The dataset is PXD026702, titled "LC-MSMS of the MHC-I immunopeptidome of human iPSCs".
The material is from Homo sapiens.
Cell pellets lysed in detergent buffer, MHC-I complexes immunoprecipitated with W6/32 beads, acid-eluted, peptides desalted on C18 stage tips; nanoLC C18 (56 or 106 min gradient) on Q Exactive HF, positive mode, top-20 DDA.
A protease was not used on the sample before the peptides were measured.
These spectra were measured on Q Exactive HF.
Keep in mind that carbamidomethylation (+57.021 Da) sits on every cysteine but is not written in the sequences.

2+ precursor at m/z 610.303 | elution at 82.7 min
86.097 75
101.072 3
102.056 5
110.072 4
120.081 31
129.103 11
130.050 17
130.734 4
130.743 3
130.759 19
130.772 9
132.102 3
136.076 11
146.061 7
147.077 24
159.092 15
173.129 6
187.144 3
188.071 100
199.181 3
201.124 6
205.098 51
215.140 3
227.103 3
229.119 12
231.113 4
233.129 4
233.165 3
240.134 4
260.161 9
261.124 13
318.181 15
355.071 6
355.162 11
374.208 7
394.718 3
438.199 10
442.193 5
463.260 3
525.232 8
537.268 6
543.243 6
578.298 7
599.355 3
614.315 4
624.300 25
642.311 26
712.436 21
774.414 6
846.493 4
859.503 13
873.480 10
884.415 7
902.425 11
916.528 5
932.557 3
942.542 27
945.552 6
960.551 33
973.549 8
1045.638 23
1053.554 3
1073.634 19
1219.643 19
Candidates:
#1 SPEQTVPYLW [99%]
Modifications: none
Chemical formula: C58H82N12O17
Theoretical neutral mass: 1218.5921 Da
Explained intensity: 35%
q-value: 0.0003
From protein: Cytoplasmic dynein 1 heavy chain 1 (DYNC1H1, Q14204)
Organism: Homo sapiens
Stretches of unproven order: S1-Q4, P7-Y8
Ions assigned:
205.098  y1+ +W
318.181  y2+ +L
578.298  y4+ +PY
442.193  b4+
543.243  b5+ +T
642.311  b6+ +V
902.425  b8+ +PY
525.232  b5-H2O+
624.300  b6-H2O+
884.415  b8-H2O+
614.315  a6+
355.162  int(PEQ)
374.208  int(PYL)
86.097  immonium L/I
101.072  immonium Q
102.056  immonium E
136.076  immonium Y
159.092  immonium W